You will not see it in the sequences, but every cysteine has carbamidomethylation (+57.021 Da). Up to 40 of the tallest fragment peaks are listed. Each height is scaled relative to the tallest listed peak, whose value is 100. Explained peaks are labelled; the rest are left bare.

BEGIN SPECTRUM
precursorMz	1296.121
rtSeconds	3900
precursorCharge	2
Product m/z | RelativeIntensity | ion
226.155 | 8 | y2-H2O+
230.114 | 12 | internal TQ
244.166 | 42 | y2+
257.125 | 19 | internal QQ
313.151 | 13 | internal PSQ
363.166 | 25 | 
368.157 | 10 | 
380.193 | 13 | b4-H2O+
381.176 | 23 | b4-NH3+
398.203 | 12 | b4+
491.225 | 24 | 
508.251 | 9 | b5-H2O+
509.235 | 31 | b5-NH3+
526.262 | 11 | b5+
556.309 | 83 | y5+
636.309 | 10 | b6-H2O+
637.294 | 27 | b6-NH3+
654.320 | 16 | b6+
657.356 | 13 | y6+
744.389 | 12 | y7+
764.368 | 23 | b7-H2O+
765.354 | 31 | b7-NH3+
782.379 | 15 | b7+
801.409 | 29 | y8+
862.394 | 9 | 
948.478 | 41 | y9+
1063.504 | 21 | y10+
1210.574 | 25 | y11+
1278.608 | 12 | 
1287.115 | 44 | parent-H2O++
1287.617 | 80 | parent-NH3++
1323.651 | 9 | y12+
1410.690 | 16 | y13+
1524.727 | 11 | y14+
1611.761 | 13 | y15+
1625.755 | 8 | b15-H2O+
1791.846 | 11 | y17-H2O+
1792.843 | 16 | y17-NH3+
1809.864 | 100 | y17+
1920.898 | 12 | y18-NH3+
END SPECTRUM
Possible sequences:
1. QPATQQQPTSNSLFDFGSTPSQPK | firm
Modified residues: none; Calculated mass: 2590.2300 Da; Explained intensity: 92%; Cleavages seen: 16 of 23; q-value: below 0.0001; Source protein: ENTH domain-containing protein (EHI_176980, C4LY23); Observed mass: 2590.227 Da; Residues whose order the peaks leave open: Q1-T4, P8-T9, P20-Q22, P23-K24

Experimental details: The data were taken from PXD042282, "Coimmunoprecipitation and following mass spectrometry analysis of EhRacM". The analysed material came from Entamoeba histolytica HM-1:IMSS. The sample: strain: HM-1:IMSS; material: trophozoites; genotype: empty vector (pEhEx-HA mock); treatment: DSP crosslinking; medium: BIS medium; extract: anti-HA co-immunoprecipitation eluate. The digest was prepared with trypsin. Instrument | Orbitrap Fusion Lumos.